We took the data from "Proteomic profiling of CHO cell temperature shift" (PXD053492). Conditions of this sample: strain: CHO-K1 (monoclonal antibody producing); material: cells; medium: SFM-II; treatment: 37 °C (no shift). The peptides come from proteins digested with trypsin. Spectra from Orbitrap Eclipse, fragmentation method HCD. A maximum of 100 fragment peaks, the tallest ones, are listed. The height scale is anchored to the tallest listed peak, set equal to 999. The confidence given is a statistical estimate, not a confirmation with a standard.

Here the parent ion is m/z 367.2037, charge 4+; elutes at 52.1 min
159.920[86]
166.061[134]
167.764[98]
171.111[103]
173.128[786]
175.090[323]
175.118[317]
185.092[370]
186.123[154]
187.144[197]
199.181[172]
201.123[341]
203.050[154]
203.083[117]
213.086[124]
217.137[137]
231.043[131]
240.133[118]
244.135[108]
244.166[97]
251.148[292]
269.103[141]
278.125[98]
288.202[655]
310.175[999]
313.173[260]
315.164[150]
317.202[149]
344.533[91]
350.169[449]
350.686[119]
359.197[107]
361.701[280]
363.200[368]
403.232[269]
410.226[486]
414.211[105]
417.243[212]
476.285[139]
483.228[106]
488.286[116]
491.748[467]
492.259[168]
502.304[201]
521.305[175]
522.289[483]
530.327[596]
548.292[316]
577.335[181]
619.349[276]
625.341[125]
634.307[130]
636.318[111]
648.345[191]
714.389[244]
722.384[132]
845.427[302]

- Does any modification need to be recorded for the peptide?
  No, there is none to report.

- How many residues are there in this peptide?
  Length: 13 residues.

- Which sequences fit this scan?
  AVSLLHMHTITSR
Confidence in the match: very strong
Close rivals: none

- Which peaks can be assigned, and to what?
  b2 = 171.111; y1 = 175.118; b3-H2O = 240.133; y3 = 363.200; y7-H2O++ = 414.211; y4 = 476.285; y8-NH3++ = 483.228; y8++ = 491.748; y9++ = 548.292; y5 = 577.335; y11++ = 648.345; y6 = 714.389; y7 = 845.427

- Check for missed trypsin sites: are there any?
  The peptide contains none.